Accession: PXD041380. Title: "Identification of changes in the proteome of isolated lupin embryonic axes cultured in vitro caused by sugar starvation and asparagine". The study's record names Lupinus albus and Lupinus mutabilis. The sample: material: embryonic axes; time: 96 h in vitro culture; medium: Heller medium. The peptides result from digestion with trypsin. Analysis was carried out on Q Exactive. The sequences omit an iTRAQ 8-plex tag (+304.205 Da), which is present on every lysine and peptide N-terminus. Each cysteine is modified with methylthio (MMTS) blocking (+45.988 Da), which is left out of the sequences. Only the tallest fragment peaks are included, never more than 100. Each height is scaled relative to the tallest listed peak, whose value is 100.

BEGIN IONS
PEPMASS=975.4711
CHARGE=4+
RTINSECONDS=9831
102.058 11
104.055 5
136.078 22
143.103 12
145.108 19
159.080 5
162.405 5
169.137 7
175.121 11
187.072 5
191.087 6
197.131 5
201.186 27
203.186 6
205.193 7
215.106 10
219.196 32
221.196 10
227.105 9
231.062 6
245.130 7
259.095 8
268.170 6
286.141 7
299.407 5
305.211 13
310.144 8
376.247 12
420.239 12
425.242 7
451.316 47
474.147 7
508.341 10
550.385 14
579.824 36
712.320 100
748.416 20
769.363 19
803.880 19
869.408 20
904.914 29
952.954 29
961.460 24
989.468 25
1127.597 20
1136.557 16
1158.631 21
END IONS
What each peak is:
mz,ion
451.32,y1
550.39,y2
1158.63,y8
579.82,y8++
803.88,y12++
869.41,y13++
904.91,y14++
961.46,y15++
748.42,b4
952.95,y15-NH3++
474.15,internal-DDEN
104.06,imm(M)
305.21,tag ion
Top hit: TNDLMDDENALLEQALAMSMDDPATSHDVK
Estimated probability: 90%
Modifications: only the fixed ones; Elemental formula: C148[13C]14H264N42[15N]2O60S3; Calculated mass: 3897.8532 Da; Precursor error: +0.5 ppm; Intensity explained: 37%; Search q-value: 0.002; Observed mass: 3897.855 Da